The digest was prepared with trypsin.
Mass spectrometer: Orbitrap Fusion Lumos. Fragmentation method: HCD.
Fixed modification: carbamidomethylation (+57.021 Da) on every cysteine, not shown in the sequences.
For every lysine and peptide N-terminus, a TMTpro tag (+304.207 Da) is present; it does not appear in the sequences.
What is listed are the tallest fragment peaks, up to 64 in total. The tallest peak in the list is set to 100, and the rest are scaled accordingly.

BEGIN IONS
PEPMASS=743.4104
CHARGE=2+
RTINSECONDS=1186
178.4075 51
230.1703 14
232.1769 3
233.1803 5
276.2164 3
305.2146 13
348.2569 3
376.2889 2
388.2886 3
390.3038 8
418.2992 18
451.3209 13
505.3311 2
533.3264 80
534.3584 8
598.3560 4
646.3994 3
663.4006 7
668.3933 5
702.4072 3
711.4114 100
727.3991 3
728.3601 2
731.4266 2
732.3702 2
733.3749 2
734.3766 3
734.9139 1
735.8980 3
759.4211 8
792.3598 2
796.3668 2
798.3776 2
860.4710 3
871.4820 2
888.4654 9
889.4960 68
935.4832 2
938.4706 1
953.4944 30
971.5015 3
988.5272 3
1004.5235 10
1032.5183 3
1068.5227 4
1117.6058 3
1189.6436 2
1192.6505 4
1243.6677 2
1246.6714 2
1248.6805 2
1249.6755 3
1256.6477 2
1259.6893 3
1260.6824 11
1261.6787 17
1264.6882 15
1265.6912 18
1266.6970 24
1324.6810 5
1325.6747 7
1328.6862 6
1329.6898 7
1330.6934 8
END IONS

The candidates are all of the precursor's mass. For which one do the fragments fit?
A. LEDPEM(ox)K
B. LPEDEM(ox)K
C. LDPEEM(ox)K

The answer is C.

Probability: 99%
Labelled peaks: tag ion = 305.21, a(1) = 390.30, b(1) = 418.30, y(1) = 451.32, a(2) = 505.33, b(2) = 533.33, y(2)-CH4SO = 534.36, y(2) = 598.36, y(3)-CH4SO = 663.40, prec-CH4SO^2 = 711.41, y(3) = 727.40, a(4) = 731.43, b(4) = 759.42, a(5) = 860.47, b(5) = 888.47, y(5)-CH4SO = 889.50, y(5)-H2O = 935.48, y(5) = 953.49, b(6)-CH4SO = 971.50, y(6)-CH4SO = 1004.52, y(6) = 1068.52